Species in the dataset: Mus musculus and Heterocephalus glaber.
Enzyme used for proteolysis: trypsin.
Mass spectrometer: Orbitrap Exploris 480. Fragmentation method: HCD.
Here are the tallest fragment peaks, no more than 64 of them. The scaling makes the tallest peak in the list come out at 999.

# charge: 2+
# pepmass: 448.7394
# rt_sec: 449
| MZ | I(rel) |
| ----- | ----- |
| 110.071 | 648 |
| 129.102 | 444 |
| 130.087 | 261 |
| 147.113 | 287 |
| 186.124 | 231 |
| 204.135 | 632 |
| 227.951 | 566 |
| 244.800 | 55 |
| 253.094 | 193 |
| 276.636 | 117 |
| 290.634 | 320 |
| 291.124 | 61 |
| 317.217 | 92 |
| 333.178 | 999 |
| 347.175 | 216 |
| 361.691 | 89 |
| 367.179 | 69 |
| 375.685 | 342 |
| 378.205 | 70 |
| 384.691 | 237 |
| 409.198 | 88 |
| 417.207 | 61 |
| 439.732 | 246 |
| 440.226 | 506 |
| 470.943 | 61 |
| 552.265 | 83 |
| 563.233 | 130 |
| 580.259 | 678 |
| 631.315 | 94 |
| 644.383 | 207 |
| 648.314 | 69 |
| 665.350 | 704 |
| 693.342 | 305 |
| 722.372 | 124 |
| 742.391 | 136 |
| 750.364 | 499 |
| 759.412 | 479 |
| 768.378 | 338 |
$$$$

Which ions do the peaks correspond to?
147.113: y1 +K, 204.135: y2 +G, 317.217: y3 +I, 644.383: y6 +RGN, 759.412: y7 +D, 253.094: b2 +HD, 409.198: b3 +R, 580.259: b5 +GN, 290.634: b5²⁺, 693.342: b6 +I, 347.175: b6²⁺, 750.364: b7 +G, 375.685: b7²⁺, 129.102: y1-H2O, 130.087: y1-NH3, 186.124: y2-H2O, 742.391: y7-NH3, 563.233: b5-NH3, 552.265: a5, 665.350: a6, 722.372: a7, 439.732: precursor-H2O²⁺, 440.226: precursor-NH3²⁺, 110.071: immonium H

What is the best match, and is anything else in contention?
HDRGNIGK
Probability correct: 99%